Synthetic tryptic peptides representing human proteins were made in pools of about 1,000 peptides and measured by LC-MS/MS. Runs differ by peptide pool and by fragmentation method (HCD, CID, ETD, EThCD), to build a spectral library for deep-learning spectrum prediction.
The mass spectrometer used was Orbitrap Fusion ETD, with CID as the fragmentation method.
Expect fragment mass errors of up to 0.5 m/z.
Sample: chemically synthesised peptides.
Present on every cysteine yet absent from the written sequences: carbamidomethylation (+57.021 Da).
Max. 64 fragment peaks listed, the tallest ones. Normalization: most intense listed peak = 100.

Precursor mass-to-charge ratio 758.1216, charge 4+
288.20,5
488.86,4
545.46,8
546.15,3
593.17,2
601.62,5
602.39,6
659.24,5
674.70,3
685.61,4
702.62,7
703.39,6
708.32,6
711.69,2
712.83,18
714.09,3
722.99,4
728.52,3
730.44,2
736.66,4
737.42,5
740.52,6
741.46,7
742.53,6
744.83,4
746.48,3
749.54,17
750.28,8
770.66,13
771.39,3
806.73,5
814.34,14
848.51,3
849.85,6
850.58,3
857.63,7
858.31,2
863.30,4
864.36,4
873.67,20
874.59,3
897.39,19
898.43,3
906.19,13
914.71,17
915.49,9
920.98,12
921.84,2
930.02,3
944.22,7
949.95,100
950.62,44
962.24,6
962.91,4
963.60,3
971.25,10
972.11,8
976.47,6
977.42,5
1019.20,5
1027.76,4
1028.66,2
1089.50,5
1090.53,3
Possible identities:
1) HSFFDDNILLNSSGPLIEHSSGSLTGER - very likely
Calculated monoisotopic mass: 3028.4526 Da; Error: +1.5 ppm; Bonds covered: 6 of 27; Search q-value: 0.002
Peaks accounted for: {"b9 2+": 545.46, "y15 2+": 770.66, "y17 2+": 857.63, "b7": 863.30, "y18 2+": 914.71, "y19 2+": 971.25, "b8": 976.47, "y20 2+": 1027.76, "b9": 1089.50, "b9 iso1": 1090.53}